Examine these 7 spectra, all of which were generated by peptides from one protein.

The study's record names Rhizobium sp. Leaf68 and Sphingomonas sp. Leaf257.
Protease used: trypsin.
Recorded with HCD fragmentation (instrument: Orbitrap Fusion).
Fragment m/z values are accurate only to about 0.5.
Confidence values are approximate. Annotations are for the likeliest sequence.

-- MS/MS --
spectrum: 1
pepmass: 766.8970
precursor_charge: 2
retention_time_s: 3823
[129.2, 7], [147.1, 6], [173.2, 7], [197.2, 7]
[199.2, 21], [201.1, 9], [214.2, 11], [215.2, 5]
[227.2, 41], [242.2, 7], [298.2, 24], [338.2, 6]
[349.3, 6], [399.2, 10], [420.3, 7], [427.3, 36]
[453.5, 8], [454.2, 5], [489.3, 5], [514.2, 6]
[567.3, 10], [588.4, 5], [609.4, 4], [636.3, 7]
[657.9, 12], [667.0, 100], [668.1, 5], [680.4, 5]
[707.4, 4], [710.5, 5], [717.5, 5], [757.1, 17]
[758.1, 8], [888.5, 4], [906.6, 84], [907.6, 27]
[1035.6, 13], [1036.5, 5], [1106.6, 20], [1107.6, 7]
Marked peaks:
y(1) +K: 147.1
y(3) +TT: 349.3
y(4) +A: 420.3
y(5) +F: 567.3
y(6) +I: 680.4
y(8) +PE: 906.6
y(9) +E: 1035.6
y(10) +A: 1106.6
y(12) 2+ +PE: 667.0
y(13) 2+ +S: 710.5
b(2) +LS: 201.1
b(3) +P: 298.2
b(4) +E: 427.3
y(1)-H2O: 129.2
y(8)-H2O: 888.5
y(12)-H2O 2+: 657.9
a(2): 173.2
a(4): 399.2
y(8) isotope: 907.6
y(9) isotope: 1036.5
y(10) isotope: 1107.6
Best candidate: LSPEAEPEIFATTK (near certain)

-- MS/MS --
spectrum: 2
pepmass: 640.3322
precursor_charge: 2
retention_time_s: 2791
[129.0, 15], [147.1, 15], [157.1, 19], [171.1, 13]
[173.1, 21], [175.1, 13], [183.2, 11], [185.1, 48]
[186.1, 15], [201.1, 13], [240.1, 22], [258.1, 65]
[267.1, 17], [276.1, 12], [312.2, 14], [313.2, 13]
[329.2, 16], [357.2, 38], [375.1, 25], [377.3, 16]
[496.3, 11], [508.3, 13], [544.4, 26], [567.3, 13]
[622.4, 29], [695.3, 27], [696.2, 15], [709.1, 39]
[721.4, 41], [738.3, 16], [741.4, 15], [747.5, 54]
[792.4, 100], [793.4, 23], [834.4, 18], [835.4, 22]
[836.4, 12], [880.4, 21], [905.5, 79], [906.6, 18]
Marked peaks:
y(3) +TEK: 377.3
y(4) +M: 508.3
y(5) +N: 622.4
y(6) +V: 721.4
y(7) +A: 792.4
y(8) +I: 905.5
b(2) +SS: 175.1
b(4) +TV: 375.1
b(2)-H2O: 157.1
b(3)-H2O: 258.1
b(4)-H2O: 357.2
a(2) or y(1): 147.1
b(3) or y(2): 276.1
y(7) isotope: 793.4
y(8) isotope: 906.6
Best candidate: SSTVIAVNMTEK (near certain)

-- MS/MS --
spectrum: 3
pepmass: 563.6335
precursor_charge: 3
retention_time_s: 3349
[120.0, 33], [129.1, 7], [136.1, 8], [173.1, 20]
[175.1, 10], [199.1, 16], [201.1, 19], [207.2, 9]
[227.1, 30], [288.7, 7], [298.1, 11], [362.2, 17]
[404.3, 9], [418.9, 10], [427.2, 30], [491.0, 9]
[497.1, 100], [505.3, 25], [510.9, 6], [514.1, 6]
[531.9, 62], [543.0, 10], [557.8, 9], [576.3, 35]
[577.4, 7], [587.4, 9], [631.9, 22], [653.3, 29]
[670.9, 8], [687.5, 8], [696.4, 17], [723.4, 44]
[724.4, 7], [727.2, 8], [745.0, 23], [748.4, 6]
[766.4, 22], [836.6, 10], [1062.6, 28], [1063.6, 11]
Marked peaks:
y(1) +R: 175.1
y(3) +TK: 404.3
y(4) +T: 505.3
y(5) +A: 576.3
y(5) 2+: 288.7
y(6) +F: 723.4
y(6) 2+: 362.2
y(7) +I: 836.6
y(7) 2+: 418.9
y(9) +PE: 1062.6
y(9) 2+: 531.9
y(11) 2+ +AE: 631.9
y(12) 2+ +E: 696.4
y(13) 2+ +P: 745.0
y(13) 3+: 497.1
b(2) +LS: 201.1
b(3) +P: 298.1
b(4) +E: 427.2
y(10)-H2O 2+: 587.4
y(12)-H2O 2+: 687.5
a(2): 173.1
imm F: 120.0
y(5) isotope: 577.4
y(9) isotope: 1063.6
Best candidate: LSPEAEPEIFATTKR (near certain)

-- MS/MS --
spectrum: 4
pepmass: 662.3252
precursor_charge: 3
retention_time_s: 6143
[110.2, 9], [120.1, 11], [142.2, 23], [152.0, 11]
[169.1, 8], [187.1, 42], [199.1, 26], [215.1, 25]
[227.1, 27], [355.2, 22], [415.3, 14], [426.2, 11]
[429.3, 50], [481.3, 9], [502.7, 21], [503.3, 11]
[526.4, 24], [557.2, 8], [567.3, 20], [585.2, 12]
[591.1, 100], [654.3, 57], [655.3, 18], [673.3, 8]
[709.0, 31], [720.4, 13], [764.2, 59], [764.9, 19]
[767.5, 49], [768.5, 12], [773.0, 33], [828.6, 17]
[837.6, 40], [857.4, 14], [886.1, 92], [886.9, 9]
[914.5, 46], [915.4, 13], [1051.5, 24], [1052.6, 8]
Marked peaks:
y(5): 567.3
y(6) +S: 654.3
y(7) +L: 767.5
y(8) +F: 914.5
y(9) +H: 1051.5
y(9) 2+: 526.4
y(11) 2+ +MY: 673.3
y(12) 2+ +A: 709.0
y(13) 2+ +Q: 773.0
y(14) 2+ +E: 837.6
y(15) 2+ +P: 886.1
y(15) 3+: 591.1
b(2) +LT: 215.1
y(14)-H2O 2+: 828.6
a(2): 187.1
imm H: 110.2
imm F: 120.1
y(6) isotope: 655.3
y(7) isotope: 768.5
y(8) isotope: 915.4
y(9) isotope: 1052.6
Best candidate: LTPEQAMYHFLSGYTAR (near certain)

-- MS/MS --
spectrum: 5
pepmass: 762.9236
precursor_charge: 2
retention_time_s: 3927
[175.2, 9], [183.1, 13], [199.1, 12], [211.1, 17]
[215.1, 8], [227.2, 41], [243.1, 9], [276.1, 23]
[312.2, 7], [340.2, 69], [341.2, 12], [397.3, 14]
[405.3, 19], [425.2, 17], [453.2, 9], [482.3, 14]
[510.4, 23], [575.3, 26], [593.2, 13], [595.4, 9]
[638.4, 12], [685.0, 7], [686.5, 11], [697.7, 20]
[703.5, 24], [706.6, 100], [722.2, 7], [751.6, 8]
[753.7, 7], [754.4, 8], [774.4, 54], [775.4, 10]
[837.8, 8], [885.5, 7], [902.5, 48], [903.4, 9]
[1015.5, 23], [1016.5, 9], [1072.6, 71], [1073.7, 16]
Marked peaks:
y(1) +R: 175.2
y(2) +T: 276.1
y(3) +E: 405.3
y(5) +GI: 575.3
y(6) +Q: 703.5
y(7) +A: 774.4
y(8) +Q: 902.5
y(9) +L: 1015.5
y(10) +G: 1072.6
y(13) 2+ +PEI: 706.6
b(2) +IP: 211.1
b(3) +E: 340.2
b(4) +I: 453.2
b(5) +G: 510.4
b(7) +LQ: 751.6
y(8)-NH3: 885.5
a(2): 183.1
a(3): 312.2
a(5): 482.3
a(6): 595.4
y(7) isotope: 775.4
y(8) isotope: 903.4
y(9) isotope: 1016.5
y(10) isotope: 1073.7
Best candidate: IPEIGLQAQGIETR (near certain)

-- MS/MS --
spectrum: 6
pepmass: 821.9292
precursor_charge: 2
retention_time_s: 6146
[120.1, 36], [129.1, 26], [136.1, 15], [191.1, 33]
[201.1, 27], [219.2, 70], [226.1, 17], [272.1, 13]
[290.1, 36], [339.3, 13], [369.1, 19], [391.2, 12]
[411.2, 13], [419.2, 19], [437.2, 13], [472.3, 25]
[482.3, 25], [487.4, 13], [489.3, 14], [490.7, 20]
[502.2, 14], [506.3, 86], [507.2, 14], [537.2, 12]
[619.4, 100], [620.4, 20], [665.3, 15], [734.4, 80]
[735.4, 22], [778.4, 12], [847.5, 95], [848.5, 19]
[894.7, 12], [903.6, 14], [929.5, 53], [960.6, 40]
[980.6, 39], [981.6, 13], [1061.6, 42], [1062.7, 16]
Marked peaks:
y(4): 506.3
y(5) +L: 619.4
y(6) +D: 734.4
y(7) +I: 847.5
y(8) +I: 960.6
y(9) +T: 1061.6
b(2) +FA: 219.2
b(3) +A: 290.1
b(4) +E: 419.2
y(4)-NH3: 489.3
b(2)-H2O: 201.1
b(3)-H2O: 272.1
b(6)-H2O: 665.3
b(7)-H2O: 778.4
a(2): 191.1
a(4) or y(3)-H2O: 391.2
imm Y: 136.1
y(4) isotope: 507.2
y(5) isotope: 620.4
y(6) isotope: 735.4
y(7) isotope: 848.5
y(9) isotope: 1062.7
Best candidate: FAAEYTIIDLPSFR (near certain)

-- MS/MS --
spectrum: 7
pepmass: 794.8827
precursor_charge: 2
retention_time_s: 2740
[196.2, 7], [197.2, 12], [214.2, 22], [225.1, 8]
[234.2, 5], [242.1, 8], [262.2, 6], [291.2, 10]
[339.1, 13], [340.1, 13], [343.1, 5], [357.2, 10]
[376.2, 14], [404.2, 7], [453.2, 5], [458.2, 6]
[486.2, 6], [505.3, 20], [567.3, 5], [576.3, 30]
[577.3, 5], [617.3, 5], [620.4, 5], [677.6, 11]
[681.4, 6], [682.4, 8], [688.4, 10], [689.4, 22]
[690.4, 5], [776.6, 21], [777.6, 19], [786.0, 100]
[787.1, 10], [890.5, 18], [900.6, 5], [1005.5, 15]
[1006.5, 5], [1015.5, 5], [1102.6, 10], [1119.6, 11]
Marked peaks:
y(2) +SR: 262.2
y(3) +N: 376.2
y(4) +E: 505.3
y(5) +A: 576.3
y(6) +L: 689.4
y(7) +S: 776.6
y(8) +N: 890.5
y(9) +D: 1005.5
y(10) +N: 1119.6
b(2) +QL: 242.1
b(3) +D: 357.2
b(8): 900.6
b(2)-NH3: 225.1
b(3)-H2O: 339.1
b(4)-NH3: 453.2
b(5)-NH3: 567.3
b(6)-H2O: 681.4
b(6)-NH3: 682.4
a(2): 214.2
precursor-H2O 2+: 786.0
y(5) isotope: 577.3
y(6) isotope: 690.4
y(9) isotope: 1006.5
Best candidate: QLDLNDNSLAENSR (near certain)

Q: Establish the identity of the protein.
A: Phosphoenolpyruvate carboxykinase (ATP) (pckA, A0ABU5LL47, Sphingomonas sanguinis).

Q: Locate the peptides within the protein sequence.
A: IPEIGLQAQGIETR (5-18), FAAEYTIIDLPSFR (151-164), SSTVIAVNMTEK (174-185), LSPEAEPEIFATTK (279-292), LSPEAEPEIFATTKR (279-293), QLDLNDNSLAENSR (309-322), LTPEQAMYHFLSGYTAR (362-378).

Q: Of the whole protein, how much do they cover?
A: Of 535 residues, they cover 86 (16%).